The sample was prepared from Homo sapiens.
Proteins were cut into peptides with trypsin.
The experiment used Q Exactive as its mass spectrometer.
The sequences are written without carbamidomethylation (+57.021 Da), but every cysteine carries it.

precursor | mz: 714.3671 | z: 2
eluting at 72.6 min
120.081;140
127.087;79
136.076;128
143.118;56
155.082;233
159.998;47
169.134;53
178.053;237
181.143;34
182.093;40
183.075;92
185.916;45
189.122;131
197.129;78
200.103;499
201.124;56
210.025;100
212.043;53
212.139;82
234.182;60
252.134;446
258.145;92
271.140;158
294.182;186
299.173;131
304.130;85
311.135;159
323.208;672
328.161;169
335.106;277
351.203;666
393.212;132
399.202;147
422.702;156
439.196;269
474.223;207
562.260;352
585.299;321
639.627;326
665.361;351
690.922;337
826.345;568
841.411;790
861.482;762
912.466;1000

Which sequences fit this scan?
GPPVSFQQAQAQAV
Assignment confidence: 99%

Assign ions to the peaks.
120.081 -> imm F, 127.087 -> a2, 155.082 -> b2, 189.122 -> y2, 252.134 -> b3, 271.140 -> internal AQA, 294.182 -> internal PPV, 299.173 -> y3-18, 323.208 -> a4, 328.161 -> internal QQA, 351.203 -> b4, 585.299 -> b6, 841.411 -> b8, 912.466 -> b9

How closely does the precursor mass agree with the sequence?
The deviation from the calculated m/z of 714.3675 is -0.6 ppm.